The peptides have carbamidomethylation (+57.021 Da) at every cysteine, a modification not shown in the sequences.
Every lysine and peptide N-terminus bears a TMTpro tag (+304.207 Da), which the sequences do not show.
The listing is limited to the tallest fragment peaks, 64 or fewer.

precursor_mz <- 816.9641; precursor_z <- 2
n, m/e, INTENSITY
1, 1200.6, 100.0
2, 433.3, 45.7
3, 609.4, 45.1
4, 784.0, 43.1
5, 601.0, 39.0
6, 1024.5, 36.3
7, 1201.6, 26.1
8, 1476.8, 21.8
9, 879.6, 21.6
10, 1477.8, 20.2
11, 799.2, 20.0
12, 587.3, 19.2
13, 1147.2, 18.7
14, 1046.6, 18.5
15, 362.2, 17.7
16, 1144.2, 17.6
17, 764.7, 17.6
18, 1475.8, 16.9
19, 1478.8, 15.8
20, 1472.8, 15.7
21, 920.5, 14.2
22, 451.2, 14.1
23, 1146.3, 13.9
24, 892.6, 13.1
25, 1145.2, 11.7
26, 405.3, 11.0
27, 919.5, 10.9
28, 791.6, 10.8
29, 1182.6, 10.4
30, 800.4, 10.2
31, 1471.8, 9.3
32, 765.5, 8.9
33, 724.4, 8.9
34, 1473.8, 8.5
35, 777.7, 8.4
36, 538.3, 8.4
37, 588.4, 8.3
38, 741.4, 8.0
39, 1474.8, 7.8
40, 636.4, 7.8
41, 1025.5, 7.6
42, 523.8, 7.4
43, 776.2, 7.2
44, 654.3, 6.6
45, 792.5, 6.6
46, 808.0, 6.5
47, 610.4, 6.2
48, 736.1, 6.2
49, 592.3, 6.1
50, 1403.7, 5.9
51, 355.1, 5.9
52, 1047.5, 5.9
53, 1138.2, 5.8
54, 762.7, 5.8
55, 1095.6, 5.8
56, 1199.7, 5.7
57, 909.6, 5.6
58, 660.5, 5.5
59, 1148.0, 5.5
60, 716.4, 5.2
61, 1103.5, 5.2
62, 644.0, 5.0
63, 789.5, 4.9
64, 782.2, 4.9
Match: GAPGPGPADASK, 99%
Monoisotopic mass: 1631.9128 Da
Cleavages seen: 9 of 11
From protein: Filamin-A (FLNA, P21333)
Position in protein: 2548-2559
Protein's organism: Homo sapiens
Observed mass: 1631.914 Da
Cleavage: one end was not made by the enzyme
Assignments:
451.2 y1
538.3 y2
609.4 y3
724.4 y4
892.6 y6
1046.6 y8
523.8 y8^2
1103.5 y9
1200.6 y10
601.0 y10^2
636.4 y11^2
362.2 b1
433.3 b2
587.3 b4
741.4 b6
909.6 b8
1024.5 b9
1095.6 b10
1182.6 b11
405.3 a2
808.0 p-H2O^2
588.4 b4+i
610.4 y3+i
1025.5 b9+i
1047.5 y8+i
1201.6 y10+i

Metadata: Sample species: Homo sapiens. The sample: material: retina (macular punch inferior to fovea); mixed in multiplex: post-mortem interval 12 h and 18 h, 7 donors; fraction: high pH fraction 22% acetonitrile. enzyme=trypsin. MS2 spectra: CID, acquired on Orbitrap Eclipse. MS2 resolution: low (0.5 m/z tolerance).